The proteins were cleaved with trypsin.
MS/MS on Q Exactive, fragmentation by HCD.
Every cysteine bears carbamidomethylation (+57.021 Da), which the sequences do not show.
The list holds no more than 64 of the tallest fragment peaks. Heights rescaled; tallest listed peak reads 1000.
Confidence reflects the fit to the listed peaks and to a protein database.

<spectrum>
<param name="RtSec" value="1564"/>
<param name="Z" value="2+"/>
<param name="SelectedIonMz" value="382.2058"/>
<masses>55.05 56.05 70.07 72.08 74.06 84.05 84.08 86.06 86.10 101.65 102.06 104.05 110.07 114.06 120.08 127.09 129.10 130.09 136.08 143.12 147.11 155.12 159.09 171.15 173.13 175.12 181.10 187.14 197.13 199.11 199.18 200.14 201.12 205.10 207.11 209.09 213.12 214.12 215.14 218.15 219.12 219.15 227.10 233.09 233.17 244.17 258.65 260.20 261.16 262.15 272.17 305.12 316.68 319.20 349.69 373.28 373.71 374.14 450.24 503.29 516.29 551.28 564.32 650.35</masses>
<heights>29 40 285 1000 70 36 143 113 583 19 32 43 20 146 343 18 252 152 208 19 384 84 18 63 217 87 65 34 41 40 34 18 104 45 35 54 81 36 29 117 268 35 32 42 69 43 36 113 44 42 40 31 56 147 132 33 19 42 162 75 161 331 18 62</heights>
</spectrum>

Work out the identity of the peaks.
72.08: imm(V), 147.11: y1, 551.28: y5, 129.10: y1-H2O, 450.24: y4, 130.09: y1-NH3, 319.20: y3, 114.06: b1, 84.08: imm(K-NH3), 218.15: y2, 86.06: a1, 201.12: y2-NH3, 213.12: b2, 74.06: imm(T), 650.35: y6, 316.68: y6-H2O++, 205.10: int TM-CO, 104.05: imm(M), 233.09: int TM, 200.14: y2-H2O

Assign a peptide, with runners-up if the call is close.
(ac)-AVTMTAK, probability 99%

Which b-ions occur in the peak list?
b1 and b2.

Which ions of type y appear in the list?
y1, y2, y3, y4, y5 and y6.